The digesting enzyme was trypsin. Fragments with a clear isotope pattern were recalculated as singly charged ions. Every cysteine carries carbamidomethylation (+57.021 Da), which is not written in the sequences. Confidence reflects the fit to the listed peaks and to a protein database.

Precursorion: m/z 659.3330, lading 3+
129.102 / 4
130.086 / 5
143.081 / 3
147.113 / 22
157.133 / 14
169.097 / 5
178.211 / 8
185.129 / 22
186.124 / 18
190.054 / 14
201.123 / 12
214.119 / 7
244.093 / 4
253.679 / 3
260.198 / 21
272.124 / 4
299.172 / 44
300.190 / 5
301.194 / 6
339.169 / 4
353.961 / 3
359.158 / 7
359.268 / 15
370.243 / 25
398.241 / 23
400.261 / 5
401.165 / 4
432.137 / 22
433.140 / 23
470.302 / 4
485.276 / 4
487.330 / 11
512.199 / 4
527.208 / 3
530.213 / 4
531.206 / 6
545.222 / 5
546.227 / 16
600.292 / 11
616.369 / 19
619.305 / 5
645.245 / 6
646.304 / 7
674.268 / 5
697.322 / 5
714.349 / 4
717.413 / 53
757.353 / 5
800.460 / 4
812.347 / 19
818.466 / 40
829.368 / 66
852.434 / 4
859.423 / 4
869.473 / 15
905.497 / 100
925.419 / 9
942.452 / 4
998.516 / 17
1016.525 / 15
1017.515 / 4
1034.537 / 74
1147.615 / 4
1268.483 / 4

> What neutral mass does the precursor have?
First m/z − 1.00728, then × 3: 1974.977 Da.

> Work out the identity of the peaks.
y(1) +K = 147.113, y(2) +I = 260.198, y(3) +V = 359.268, y(4) +Q = 487.330, y(5) +E = 616.369, y(6) +T = 717.413, y(7) +T = 818.466, y(8) +S = 905.497, y(9) +E = 1034.537, y(10) +L = 1147.615, b(2) +LA = 185.129, b(3) +N = 299.172, b(4) +V = 398.241, b(5) +S = 485.276, b(6) +D = 600.292, b(7) +N = 714.349, b(8) +D = 829.368, b(9) +L = 942.452, y(1)-H2O = 129.102, y(1)-NH3 = 130.086, y(4)-NH3 = 470.302, y(7)-H2O = 800.460, y(9)-H2O = 1016.525, y(9)-NH3 = 1017.515, b(7)-NH3 = 697.322, b(8)-NH3 = 812.347, b(9)-NH3 = 925.419, a(2) = 157.133, a(4) = 370.243, NV-CO internal = 186.124, NV internal = 214.119, TEQ internal = 359.158, SDND internal = 432.137

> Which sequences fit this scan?
LANVSDNDLESTTEQVIK
Confidence in the match: 0.99

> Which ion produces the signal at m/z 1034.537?
The peak at m/z 1034.537 comes from y(9), that is, the last 9 residues (ESTTEQVIK), charge 1+.

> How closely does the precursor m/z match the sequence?
The m/z should be 659.3321 in theory, so the error is +1.3 ppm.